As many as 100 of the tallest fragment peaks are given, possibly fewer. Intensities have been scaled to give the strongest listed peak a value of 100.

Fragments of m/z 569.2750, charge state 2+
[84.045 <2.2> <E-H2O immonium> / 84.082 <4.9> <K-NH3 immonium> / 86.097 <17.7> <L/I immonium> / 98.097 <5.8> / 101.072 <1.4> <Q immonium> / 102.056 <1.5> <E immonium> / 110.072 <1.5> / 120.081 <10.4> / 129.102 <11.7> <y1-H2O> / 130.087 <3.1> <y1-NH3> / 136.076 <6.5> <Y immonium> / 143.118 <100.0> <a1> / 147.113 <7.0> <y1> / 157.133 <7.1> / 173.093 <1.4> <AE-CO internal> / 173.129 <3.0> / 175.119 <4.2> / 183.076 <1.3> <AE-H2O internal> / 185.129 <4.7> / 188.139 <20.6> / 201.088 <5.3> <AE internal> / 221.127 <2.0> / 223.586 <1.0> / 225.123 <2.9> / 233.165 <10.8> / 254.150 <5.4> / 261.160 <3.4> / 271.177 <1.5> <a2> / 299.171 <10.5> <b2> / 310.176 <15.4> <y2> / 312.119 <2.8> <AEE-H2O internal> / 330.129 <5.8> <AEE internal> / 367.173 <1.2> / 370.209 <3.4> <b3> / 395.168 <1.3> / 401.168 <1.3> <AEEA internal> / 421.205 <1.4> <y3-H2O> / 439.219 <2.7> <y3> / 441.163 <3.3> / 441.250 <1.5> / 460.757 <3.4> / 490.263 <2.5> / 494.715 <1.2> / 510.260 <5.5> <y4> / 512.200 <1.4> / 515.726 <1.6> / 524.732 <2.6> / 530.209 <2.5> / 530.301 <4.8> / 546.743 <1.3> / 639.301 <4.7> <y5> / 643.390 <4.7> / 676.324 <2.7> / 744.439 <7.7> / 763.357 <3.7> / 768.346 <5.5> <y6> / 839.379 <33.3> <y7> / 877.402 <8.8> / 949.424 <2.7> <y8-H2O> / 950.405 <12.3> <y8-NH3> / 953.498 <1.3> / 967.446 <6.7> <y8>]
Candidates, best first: {"(+57.02)-IQAEEAEYK": 0.90}
Molecular formula: C49H76N12O19; Calculated mass: 1136.5350 Da; Share of listed intensity explained: 67%; Order not shown by the fragments: none

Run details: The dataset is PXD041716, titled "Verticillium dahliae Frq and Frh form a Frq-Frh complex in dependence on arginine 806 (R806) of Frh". Derived from Verticillium dahliae JR2. Sample conditions: strain: JR2; material: mycelium; medium: simulated xylem medium; time: 2 days; extract: GFP pull-down eluate. Digested with trypsin. The instrument was Q Exactive HF. These are deconvoluted peaks, so an ion of higher charge, the precursor included, can appear at its 1+ m/z.